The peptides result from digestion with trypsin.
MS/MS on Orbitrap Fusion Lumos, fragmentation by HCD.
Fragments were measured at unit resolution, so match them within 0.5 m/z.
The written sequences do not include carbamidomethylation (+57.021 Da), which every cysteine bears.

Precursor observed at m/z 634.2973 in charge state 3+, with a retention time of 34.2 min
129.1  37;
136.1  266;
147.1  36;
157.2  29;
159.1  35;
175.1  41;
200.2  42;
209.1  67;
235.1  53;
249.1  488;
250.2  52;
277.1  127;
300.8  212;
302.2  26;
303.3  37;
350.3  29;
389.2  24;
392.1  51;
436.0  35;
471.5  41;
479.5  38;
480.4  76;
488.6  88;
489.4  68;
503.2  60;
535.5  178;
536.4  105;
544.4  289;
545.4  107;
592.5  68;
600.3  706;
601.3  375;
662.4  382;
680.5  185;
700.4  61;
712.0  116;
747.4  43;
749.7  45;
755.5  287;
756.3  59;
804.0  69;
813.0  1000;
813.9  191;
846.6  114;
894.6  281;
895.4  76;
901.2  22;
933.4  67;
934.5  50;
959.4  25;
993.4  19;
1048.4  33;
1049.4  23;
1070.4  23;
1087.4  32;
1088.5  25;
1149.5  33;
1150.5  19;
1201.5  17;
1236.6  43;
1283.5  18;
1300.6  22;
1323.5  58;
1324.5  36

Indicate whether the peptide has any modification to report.
None to report.

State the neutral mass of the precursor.
1899.870 Da, which is the difference m/z − 1.00728 multiplied by 3.

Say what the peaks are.
| m/z | ion |
|---|---|
| 147.1 | y1 |
| 303.3 | y2 |
| 747.4 | y6 |
| 933.4 | y8 |
| 1048.4 | y9 |
| 1149.5 | y10 |
| 1236.6 | y11 |
| 1323.5 | y12 |
| 662.4 | y12++ |
| 712.0 | y13++ |
| 755.5 | y14++ |
| 813.0 | y15++ |
| 894.6 | y16++ |
| 277.1 | b2 |
| 392.1 | b3 |
| 129.1 | y1-H2O |
| 249.1 | a2 |
| 136.1 | Imm-Y |
| 934.5 | y8 13C |
| 1049.4 | y9 13C |
| 1150.5 | y10 13C |
| 1324.5 | y12 13C |

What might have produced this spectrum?
  LYDSVSSTDGEDSLERK	very strong, 99%